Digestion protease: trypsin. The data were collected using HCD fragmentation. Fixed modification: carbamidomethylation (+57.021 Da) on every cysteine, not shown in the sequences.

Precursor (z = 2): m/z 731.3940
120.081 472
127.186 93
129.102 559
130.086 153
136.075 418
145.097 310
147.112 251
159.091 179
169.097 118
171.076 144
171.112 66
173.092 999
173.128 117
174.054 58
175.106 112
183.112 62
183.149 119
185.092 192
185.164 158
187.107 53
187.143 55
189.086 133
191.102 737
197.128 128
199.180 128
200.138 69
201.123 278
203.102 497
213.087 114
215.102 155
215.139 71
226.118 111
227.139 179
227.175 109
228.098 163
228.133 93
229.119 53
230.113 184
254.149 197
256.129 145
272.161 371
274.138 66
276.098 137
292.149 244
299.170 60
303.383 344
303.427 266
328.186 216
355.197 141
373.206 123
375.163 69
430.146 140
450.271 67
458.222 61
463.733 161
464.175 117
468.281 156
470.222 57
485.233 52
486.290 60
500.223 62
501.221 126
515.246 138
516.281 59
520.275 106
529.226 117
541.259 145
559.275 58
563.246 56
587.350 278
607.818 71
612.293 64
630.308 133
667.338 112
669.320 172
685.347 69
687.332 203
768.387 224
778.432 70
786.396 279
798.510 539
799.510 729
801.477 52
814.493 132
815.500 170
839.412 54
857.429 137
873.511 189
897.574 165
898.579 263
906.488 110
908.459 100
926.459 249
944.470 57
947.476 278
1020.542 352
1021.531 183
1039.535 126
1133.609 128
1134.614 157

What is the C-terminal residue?
Alanine, i.e. A.

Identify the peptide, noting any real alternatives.
TAVTDAAGVASLLTTA - secure

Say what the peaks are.
191.102,y2
292.149,y3
173.092,b2
272.161,b3
373.206,b4
559.275,b6
630.308,b7
687.332,b8
786.396,b9
857.429,b10
944.470,b11
274.138,y3-H2O
587.350,y6-H2O
254.149,b3-H2O
355.197,b4-H2O
470.222,b5-H2O
541.259,b6-H2O
612.293,b7-H2O
669.320,b8-H2O
768.387,b9-H2O
839.412,b10-H2O
926.459,b11-H2O
1039.535,b12-H2O
145.097,a2
228.133,AGV internal
299.170,AAGV internal

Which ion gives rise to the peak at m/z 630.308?
You are looking at b7 at m/z 630.308, which corresponds to the first 7 residues (TAVTDAA), charge 1+.

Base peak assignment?
m/z 173.092 corresponds to b2, i.e. the first 2 residues (TA), charge 1+.